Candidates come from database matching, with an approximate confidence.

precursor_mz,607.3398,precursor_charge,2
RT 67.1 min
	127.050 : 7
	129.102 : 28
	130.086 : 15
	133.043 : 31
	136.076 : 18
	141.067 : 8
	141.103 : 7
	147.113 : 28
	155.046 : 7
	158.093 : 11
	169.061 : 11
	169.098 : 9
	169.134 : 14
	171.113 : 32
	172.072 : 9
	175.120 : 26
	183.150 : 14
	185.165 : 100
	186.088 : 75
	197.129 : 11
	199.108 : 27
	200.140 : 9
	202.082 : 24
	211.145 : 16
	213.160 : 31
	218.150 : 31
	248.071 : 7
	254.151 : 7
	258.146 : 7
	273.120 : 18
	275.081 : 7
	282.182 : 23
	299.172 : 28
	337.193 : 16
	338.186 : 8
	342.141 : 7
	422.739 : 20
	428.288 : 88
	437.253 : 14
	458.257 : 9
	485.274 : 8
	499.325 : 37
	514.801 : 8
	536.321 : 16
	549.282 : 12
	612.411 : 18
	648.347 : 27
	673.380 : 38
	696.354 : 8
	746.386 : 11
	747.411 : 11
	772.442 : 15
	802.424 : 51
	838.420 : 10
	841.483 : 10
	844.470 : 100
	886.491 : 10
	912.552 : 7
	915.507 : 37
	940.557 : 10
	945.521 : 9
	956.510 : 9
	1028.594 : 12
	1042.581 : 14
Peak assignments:
  175.120 y1
  338.186 y2
  437.253 y3
  536.321 y4
  673.380 y5
  337.193 y5^2
  802.424 y6
  915.507 y7
  458.257 y7^2
  1028.594 y8
  514.801 y8^2
  186.088 b2
  299.172 b3
  169.061 b2-NH3
  158.093 a2
  136.076 Imm-Y
Candidate peptides: {"ANLLEHVVYR": "99%"}
Elemental formula: C55H88N16O15 | Theoretical neutral mass: 1212.6615 Da | Mass error: +2.9 ppm | Matched intensity: 28% | Order not shown by the fragments: A1-N2
Probably co-isolated: GNPTPVVSWTR (2+), giving b2 172.072, y4 549.282, y5 648.347, y7 844.470, y8 945.521

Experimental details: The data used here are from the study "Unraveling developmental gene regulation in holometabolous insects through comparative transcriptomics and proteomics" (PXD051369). Source organism: Bombyx mori. Cleavage enzyme: trypsin. Acquisition details: instrument Orbitrap Exploris 480, fragmentation HCD.